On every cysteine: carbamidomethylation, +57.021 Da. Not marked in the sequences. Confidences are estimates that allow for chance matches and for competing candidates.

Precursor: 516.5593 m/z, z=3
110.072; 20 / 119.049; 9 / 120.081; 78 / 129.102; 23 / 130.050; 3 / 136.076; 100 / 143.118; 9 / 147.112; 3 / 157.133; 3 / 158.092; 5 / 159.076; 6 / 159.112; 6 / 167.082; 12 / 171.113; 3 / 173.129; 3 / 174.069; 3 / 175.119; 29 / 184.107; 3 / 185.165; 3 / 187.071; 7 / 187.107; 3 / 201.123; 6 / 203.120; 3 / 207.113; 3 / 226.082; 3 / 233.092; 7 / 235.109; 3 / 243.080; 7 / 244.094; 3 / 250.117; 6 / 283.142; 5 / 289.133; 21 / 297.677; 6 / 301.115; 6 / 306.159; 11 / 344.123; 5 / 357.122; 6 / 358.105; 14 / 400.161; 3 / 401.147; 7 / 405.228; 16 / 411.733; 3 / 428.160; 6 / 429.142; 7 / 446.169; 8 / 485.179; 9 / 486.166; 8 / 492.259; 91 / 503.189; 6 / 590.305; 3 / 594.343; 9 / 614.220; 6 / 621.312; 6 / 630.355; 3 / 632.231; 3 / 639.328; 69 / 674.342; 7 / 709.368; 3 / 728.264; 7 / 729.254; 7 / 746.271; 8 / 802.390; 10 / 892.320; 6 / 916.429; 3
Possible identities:
1. QMDAGENYFSVMR	99%
Precursor error: +1.0 ppm; Explained intensity: 78%; From protein: Zinc ABC transporter substrate-binding protein AdcA (IGS65_001820, A0AAX1K462); Location: 288-300; Species: Streptococcus mutans; Residues whose order the peaks leave open: Q1-A4
Identified fragments:
ion	m/z
immonium F	120.081
immonium Y	136.076
y1-NH3	158.092
internal DA-CO	159.076
internal SV-CO	159.112
y1	175.119
internal DA	187.071
internal SV	187.107
y3(2+)	203.120
internal FS-CO	207.113
internal EN-H2O	226.082
internal FS	235.109
b2-NH3	243.080
internal EN	244.094
y2-NH3	289.133
internal GEN	301.115
y2	306.159
b3-H2O	357.122
b3-NH3	358.105
y3	405.228
b4-H2O	428.160
b4-NH3	429.142
b4	446.169
b5-H2O	485.179
b5-NH3	486.166
y4	492.259
b5	503.189
b6-H2O	614.220
y5-H2O	621.312
b6	632.231
y5	639.328
b7-H2O	728.264
b7-NH3	729.254
b7	746.271
y6	802.390
b8-NH3	892.320
y7	916.429

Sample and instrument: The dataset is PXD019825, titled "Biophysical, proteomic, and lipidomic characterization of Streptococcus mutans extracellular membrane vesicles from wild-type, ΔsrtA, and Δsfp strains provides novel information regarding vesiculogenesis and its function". The sample was prepared from Streptococcus mutans serotype C. The protease used was trypsin. The instrument was Q Exactive HF.